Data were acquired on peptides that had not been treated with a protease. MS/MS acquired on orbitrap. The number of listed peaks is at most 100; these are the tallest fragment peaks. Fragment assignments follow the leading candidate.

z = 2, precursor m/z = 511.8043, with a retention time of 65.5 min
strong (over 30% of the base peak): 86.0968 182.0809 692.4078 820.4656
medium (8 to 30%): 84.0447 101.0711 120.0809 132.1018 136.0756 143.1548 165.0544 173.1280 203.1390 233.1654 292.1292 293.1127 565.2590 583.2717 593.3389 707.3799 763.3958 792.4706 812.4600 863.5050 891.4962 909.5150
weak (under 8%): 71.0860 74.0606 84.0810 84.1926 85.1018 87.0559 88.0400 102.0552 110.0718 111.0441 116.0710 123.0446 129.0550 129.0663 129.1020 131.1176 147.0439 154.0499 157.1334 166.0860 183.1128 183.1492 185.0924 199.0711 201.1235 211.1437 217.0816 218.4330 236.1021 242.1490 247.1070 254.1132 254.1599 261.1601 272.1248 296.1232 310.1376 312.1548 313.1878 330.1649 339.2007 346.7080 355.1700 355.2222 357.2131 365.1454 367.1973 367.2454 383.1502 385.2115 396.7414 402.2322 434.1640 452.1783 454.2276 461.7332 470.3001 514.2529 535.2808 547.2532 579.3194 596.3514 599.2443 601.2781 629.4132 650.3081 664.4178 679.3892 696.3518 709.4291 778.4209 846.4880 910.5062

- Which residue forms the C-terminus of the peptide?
  L/I, that is, leucine or isoleucine.

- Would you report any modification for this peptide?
  Modifications to report: none.

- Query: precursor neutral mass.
  The m/z less the proton mass (1.00728), all multiplied by 2, is 1021.594 Da.

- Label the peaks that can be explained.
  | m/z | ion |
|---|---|
| 132.1018 | y1 +L |
| 203.1390 | y2 +A |
| 812.4600 | y7 |
| 909.5150 | y8 +P |
| 211.1437 | b2 +IP |
| 367.2454 | b3 +R |
| 593.3389 | b5 +PE |
| 692.4078 | b6 +V |
| 346.7080 | b6(2+) |
| 820.4656 | b7 +Q |
| 891.4962 | b8 +A |
| 313.1878 | y3-H2O |
| 183.1492 | a2 |
| 664.4178 | a6 |
| 792.4706 | a7 |
| 863.5050 | a8 |
| 454.2276 | PEVQ internal |
| 707.3799 | PRPEVQ internal |
| 84.0447 | E-H2O immonium |
| 86.0968 | L/I immonium |
| 101.0711 | Q immonium |
| 102.0552 | E immonium |

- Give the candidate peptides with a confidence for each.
  IPRPEVQAL
Match confidence: 99%
Alternatives: none

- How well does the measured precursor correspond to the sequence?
  By calculation the m/z is 511.8033, which means an error of +2.0 ppm.